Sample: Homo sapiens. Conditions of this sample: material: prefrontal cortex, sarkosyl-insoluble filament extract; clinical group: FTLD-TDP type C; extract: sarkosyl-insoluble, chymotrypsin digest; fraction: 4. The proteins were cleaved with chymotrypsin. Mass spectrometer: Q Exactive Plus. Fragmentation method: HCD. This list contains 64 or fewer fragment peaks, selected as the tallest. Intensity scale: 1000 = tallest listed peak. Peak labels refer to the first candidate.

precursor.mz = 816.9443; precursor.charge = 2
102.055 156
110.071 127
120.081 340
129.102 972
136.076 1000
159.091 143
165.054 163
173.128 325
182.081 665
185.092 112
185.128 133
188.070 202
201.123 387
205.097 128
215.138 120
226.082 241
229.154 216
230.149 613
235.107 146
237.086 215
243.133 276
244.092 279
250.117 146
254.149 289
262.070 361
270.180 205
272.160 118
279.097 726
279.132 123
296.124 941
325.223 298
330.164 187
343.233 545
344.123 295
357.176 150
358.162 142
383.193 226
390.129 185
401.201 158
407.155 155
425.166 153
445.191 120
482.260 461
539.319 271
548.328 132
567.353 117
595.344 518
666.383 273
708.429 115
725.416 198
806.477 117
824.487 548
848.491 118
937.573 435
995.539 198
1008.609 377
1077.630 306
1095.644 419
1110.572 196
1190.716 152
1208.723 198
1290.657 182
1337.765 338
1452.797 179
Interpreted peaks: y1+ = 182.081, y2+ = 296.124, y3+ = 425.166, y12+ = 1290.657, b2+ = 230.149, b3+ = 343.233, b7+ = 725.416, b8+ = 824.487, b9+ = 937.573, b10+ = 1008.609, b11+ = 1095.644, b11++ = 548.328, b12+ = 1208.723, b13+ = 1337.765, y2-NH3+ = 279.097, y3-H2O+ = 407.155, b3-H2O+ = 325.223, b8-H2O+ = 806.477, b11-H2O+ = 1077.630, b11-H2O++ = 539.319, b12-H2O+ = 1190.716, SL-CO internal = 173.128, IA internal = 185.128, SL internal = 201.123, LE-CO internal = 215.138, EN-H2O internal = 226.082, LE internal = 243.133, EN internal = 244.092, IAS-H2O internal = 254.149, GLV internal = 270.180, IAS internal = 272.160, SLE internal = 330.164, LEN internal = 357.176, LPN[Deamidated]G internal = 383.193, ASLE internal = 401.201, PN[Deamidated]GLV internal = 482.260, PN[Deamidated]GLVI internal = 595.344, immonium E = 102.055, immonium Y = 136.076
First choice: TKLPN[Deamidated]GLVIASLENY (probable)
Mods: deamidation on N5
Chemical formula: C74H121N17O24
Calculated monoisotopic mass: 1631.8770 Da
Matched intensity: 71%
Cleavages seen: 10 of 14
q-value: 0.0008
Taxon: Homo sapiens
Observed mass: 1631.874 Da
Order not fixed by the main ion series: T1-K2, P4-L7